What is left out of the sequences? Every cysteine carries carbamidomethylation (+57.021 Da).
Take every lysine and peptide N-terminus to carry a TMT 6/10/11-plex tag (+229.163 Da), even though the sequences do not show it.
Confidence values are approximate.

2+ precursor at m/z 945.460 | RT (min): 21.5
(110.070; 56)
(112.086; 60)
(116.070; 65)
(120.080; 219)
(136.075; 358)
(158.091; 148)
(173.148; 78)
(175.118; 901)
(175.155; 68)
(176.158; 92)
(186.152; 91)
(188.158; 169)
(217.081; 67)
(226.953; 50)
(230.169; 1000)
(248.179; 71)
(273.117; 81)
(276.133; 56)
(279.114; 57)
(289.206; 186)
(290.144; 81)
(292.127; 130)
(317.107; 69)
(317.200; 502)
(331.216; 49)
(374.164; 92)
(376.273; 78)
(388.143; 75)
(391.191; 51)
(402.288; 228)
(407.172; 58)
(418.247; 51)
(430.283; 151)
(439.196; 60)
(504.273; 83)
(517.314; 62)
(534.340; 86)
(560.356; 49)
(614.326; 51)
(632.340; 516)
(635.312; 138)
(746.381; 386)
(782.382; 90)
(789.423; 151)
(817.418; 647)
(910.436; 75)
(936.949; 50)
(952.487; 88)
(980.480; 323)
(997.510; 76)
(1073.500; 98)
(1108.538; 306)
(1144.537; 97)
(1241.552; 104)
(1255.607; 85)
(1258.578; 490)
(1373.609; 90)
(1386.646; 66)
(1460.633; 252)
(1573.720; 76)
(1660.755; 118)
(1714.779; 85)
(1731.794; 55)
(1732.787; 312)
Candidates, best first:
1) SISDNAYQFMLTDR [99%]
Formula: C79[13C]4H129N20[15N]O27S | Share of listed intensity explained: 84% | Specificity: one end was not made by the enzyme | Order not shown by the fragments: none
What each peak is: 112.086 Imm-R-NH3; 120.080 Imm-F; 136.075 Imm-Y; 158.091 y1-NH3; 175.118 y1; 217.081 int. TD; 230.169 intact tag; 273.117 y2-NH3; 276.133 int. QF; 279.114 int. FM; 289.206 a1; 290.144 y2; 292.127 int. YQ; 317.107 int. SDN; 317.200 b1; 374.164 y3-NH3; 388.143 int. SDNA; 391.191 y3; 402.288 a2; 407.172 int. QFM; 430.283 b2; 439.196 int. YQF; 504.273 y4; 517.314 b3; 614.326 b4-H2O; 632.340 b4; 635.312 y5; 746.381 b5; 782.382 y6; 789.423 a6; 817.418 b6; 910.436 y7; 936.949 parent-NH3²⁺; 952.487 a7; 980.480 b7; 1073.500 y8; 1108.538 b8; 1144.537 y9; 1241.552 y10-NH3; 1255.607 b9; 1258.578 y10; 1373.609 y11; 1386.646 b10; 1460.633 y12; 1573.720 y13

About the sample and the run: The enzyme used for digestion was trypsin. The peptide ions were fragmented by HCD.